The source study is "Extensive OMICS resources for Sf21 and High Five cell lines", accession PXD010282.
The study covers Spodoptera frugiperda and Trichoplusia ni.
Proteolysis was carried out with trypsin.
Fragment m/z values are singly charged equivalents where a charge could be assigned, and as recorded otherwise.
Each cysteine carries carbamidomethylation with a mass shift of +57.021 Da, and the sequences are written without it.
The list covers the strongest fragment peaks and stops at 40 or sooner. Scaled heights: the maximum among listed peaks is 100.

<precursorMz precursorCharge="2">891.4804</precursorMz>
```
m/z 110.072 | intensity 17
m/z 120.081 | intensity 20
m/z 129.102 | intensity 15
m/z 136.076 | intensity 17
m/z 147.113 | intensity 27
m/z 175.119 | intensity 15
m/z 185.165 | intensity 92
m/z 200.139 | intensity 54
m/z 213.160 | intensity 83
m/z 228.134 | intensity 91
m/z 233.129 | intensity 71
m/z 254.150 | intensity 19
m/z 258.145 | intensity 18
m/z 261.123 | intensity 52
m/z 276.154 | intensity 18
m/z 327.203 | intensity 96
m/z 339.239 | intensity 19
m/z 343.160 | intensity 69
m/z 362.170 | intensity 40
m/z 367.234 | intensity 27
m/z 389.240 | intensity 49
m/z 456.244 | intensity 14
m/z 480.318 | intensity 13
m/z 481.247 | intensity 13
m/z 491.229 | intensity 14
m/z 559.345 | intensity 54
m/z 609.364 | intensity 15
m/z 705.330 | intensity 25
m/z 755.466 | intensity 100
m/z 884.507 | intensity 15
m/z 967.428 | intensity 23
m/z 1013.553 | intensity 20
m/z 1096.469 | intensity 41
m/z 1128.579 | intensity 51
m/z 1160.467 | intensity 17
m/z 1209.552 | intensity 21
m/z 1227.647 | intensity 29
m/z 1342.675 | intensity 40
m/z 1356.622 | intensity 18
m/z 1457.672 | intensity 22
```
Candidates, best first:
1) VLNLDVDEEPVGILEK - 99%
Molecular formula: C79H132N18O28 | Intensity explained: 69% | Backbone bonds with an ion: 12 of 15 | Observed mass: 1780.946 Da | Residues whose order the peaks leave open: V1-L2, P10-V11, G12-I13
Peak labels:
y1-H2O 129.10
y1 147.11
a2 185.17
internal LN-CO 200.14
b2 213.16
internal LN 228.13
internal PVG 254.15
y2-H2O 258.15
y2 276.15
b3 327.20
internal NLD 343.16
internal PVGI 367.23
y3 389.24
internal LNLD 456.24
internal PVGIL 480.32
y5 559.35
internal PVGILE 609.36
y7 755.47
y8 884.51
y9 1013.55
y10 1128.58
y11 1227.65
y12 1342.68